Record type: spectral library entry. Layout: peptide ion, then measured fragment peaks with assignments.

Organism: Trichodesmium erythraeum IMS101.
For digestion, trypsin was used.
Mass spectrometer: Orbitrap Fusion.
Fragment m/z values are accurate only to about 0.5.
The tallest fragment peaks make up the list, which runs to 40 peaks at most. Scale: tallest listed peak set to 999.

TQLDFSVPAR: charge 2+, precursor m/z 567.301
129.18; 32 / 169.07; 34 / 175.14; 115 y1 / 195.08; 189 / 202.13; 58 a2 / 212.12; 59 b2-18
229.18; 33 y2-17 / 229.80; 33 / 230.17; 647 b2 / 231.17; 53 / 233.17; 51 / 261.12; 40
283.17; 34 / 326.23; 280 b3-17 or y3-17 / 327.14; 39 / 332.12; 43 / 343.16; 377 y3 or b3 / 344.23; 63
380.16; 48 / 441.14; 40 b4-17 / 442.26; 137 y4 / 445.20; 42 / 458.23; 36 b4 / 508.31; 32
529.29; 395 y5 / 530.29; 85 y5 M+1 / 533.26; 36 / 676.38; 755 y6 / 677.36; 247 y6 M+1 / 773.33; 34
774.35; 69 / 791.40; 784 y7 / 791.89; 32 / 792.39; 274 / 873.45; 36 / 904.45; 999 y8
905.44; 421 y8 M+1 / 906.48; 46 / 1015.49; 89 y9-17 / 1016.44; 50 y9-17 M+1
Estimated confidence: firm, 99%

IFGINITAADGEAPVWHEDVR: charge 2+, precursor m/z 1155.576
245.06; 328 / 261.14; 406 b2 / 274.12; 469 y2 / 318.26; 445 b3 / 319.12; 883 / 341.15; 404
398.24; 375 / 402.19; 463 / 432.24; 843 / 443.15; 403 / 517.27; 349 a5 / 518.22; 619 y4
539.22; 339 / 569.34; 355 / 655.23; 755 y5 / 656.31; 320 y5 M+1 / 658.20; 479 b6 / 774.20; 338
781.35; 651 / 792.12; 403 / 827.80; 317 / 841.20; 400 y6 / 843.54; 334 / 873.21; 314
879.28; 327 / 922.10; 347 / 946.32; 320 / 1037.54; 543 y8 / 1038.49; 443 y8 M+1 / 1082.84; 465
1121.42; 999 / 1196.56; 345 / 1209.51; 314 / 1237.88; 470 / 1294.54; 939 y11 / 1402.54; 348
1480.65; 318 y13 / 1481.69; 387 / 1552.74; 351 / 1652.71; 477 y15
Estimated confidence: firm, 99%